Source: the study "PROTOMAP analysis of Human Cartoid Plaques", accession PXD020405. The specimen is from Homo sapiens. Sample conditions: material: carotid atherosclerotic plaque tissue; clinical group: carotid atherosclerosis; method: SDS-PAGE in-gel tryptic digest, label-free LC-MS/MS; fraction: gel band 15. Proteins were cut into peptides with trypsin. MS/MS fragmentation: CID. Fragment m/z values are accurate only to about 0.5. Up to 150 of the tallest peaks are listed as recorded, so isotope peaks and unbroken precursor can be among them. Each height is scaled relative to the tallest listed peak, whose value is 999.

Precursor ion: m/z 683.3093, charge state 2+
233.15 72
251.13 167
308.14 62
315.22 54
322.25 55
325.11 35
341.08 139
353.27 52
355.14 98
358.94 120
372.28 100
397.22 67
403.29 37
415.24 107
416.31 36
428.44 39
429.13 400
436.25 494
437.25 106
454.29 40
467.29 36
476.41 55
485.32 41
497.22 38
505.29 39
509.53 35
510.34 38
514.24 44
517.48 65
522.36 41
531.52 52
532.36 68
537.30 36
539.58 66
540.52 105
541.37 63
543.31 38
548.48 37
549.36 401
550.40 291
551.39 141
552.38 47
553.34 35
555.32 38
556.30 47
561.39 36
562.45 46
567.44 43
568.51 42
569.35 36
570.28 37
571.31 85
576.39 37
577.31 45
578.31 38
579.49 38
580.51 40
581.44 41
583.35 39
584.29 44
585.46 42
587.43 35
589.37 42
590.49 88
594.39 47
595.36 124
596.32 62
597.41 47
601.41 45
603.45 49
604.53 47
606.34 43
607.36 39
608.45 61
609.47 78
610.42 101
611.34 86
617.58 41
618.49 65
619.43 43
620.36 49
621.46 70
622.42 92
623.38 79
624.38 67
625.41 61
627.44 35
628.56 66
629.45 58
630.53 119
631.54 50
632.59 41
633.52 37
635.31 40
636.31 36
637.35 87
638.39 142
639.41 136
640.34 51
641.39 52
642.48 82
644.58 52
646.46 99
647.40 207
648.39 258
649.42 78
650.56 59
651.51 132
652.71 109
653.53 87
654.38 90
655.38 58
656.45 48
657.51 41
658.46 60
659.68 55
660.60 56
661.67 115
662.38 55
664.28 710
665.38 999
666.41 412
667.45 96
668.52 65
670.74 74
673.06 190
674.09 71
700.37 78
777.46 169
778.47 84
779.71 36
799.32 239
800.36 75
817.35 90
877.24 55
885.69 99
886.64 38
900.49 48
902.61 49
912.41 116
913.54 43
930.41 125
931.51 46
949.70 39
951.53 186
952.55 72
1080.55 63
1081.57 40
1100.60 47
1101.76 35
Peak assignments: [(322.25, "y2 +M[Oxidation]R"), (436.25, "y3 +N"), (549.36, "y4 +I"), (648.39, "y5 +V"), (777.46, "y6 +E"), (951.53, "y7 +C[Propionamide]"), (1080.55, "y8 +E"), (590.49, "y9++ +V"), (415.24, "b4"), (589.37, "b5 +C[Propionamide]"), (817.35, "b7 +EV"), (930.41, "b8 +I"), (397.22, "b4-H2O"), (571.31, "b5-H2O"), (799.32, "b7-H2O"), (912.41, "b8-H2O"), (416.31, "b4 M+1"), (437.25, "y3 M+1"), (649.42, "y5 M+1"), (778.47, "y6 M+1"), (800.36, "b7-H2O M+1"), (913.54, "b8-H2O M+1"), (931.51, "b8 M+1"), (952.55, "y7 M+1"), (1081.57, "y8 M+1")]
Ranked matches:
1) EGVEC[Propionamide]EVINM[Oxidation]R | 90%
Mods: propionamide on C5 and oxidation on M10
Molecular formula: C54H92N16O21S2
Calculated mass: 1364.6064 Da
Intensity explained: 23%
Protein: Pyruvate dehydrogenase E1 component subunit beta, mitochondrial (PDHB, P11177)
Residues: 259-269
Measured neutral mass: 1364.604 Da
Order not fixed by the main ion series: E1-G2, M10-R11